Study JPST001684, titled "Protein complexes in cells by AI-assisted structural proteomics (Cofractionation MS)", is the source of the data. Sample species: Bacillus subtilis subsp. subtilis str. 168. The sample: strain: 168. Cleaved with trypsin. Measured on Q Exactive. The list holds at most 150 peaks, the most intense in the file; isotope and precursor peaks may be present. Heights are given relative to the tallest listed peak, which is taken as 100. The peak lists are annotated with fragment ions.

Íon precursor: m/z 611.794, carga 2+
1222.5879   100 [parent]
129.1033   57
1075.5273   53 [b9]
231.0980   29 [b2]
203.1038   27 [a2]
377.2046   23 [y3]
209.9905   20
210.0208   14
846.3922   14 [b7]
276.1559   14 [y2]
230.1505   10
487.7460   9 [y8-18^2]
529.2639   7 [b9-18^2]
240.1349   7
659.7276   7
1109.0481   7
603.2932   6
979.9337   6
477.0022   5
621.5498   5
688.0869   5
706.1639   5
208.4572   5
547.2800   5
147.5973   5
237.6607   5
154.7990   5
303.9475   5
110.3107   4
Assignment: TEEKKDDTKE
Estimated confidence: probable, 90%
Mods: none
Molecular formula: C49H83N13O23
Backbone bonds with an ion: 4 of 9
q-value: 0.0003
From protein: ATP-dependent zinc metalloprotease FtsH (ftsH, P37476)
Residues: 628-637
Taxon: Bacillus subtilis
Observed mass: 1221.573 Da
Stretches of unproven order: T1-E2, E3-D7